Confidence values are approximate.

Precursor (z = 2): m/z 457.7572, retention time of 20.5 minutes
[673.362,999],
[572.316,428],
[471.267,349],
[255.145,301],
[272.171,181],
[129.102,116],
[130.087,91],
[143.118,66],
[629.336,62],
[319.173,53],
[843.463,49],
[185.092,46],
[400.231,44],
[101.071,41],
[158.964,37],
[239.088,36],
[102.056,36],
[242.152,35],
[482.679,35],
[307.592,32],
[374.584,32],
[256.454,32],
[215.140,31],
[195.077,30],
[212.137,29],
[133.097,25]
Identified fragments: 101.071: a2, 215.140: int IT, 242.152: b3, 255.145: y2-NH3, 272.171: y2, 400.231: y3, 471.267: y4, 572.316: y5, 673.362: y6, 843.463: y8
Proposed peptide: AGITTAQPR, probability 0.99
Modified residues: none
Formula: C38H67N13O13
Bonds covered: 6 of 8
Protein: Glutamate mutase epsilon subunit (glmE, S6A3L8)
Position in protein: 58-66
Observed mass: 913.500 Da
Residues the ladder does not order: G2-I3, P8-R9

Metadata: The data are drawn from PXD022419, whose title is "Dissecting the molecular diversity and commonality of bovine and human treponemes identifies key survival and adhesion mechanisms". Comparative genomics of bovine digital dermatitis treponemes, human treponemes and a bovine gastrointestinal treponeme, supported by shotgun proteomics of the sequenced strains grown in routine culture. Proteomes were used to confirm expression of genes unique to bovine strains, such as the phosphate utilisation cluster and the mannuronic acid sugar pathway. The digesting enzyme was trypsin. Acquisition was done on Q Exactive.